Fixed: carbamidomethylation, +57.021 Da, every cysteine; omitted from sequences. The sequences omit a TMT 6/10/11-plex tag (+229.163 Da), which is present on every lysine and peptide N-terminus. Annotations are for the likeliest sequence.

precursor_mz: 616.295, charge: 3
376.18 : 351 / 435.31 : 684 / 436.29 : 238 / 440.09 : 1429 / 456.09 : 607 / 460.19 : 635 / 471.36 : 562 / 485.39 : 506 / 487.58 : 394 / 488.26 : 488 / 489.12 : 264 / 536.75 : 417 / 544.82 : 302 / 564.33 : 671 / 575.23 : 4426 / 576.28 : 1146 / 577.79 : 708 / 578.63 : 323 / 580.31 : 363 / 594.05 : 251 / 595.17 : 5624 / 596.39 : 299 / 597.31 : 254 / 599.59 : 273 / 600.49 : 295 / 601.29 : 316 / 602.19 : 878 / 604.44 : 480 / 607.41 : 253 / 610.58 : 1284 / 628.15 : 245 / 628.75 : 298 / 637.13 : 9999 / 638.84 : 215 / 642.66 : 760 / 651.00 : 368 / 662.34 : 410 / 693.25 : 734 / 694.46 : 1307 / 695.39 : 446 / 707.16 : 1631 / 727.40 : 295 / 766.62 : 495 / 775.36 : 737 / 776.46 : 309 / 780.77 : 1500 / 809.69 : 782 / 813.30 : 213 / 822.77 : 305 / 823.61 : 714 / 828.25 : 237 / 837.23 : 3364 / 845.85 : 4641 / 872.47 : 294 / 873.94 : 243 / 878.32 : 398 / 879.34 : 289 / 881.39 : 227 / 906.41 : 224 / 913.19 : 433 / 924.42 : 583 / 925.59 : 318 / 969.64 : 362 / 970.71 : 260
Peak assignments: 435.31 (y3), 436.29 (y3 iso1), 460.19 (b2), 564.33 (y4), 575.23 (b3), 576.28 (b3 iso1), 610.58 (prec-H2O+++), 637.13 (y10++), 662.34 (b4), 693.25 (y5), 694.46 (y11++), 707.16 (b10++), 775.36 (b5), 776.46 (b5 iso1), 780.77 (b11++), 837.23 (b12++), 906.41 (b6)
Top candidate: TEDSLMPEEEFLR plus a sodium ion in place of a proton (+21.982 Da), site not determined [90%]
Protein's organism: Homo sapiens; Measured neutral mass: 1845.863 Da

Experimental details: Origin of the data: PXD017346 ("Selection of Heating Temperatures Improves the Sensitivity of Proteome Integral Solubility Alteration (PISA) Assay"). The origin of the sample is Homo sapiens. Experimental condition: material: cell line lysate. The protein sample was treated with trypsin for digestion. Spectra were recorded on Orbitrap Fusion using CID fragmentation. Fragment masses are of low resolution, good to about 0.5 m/z.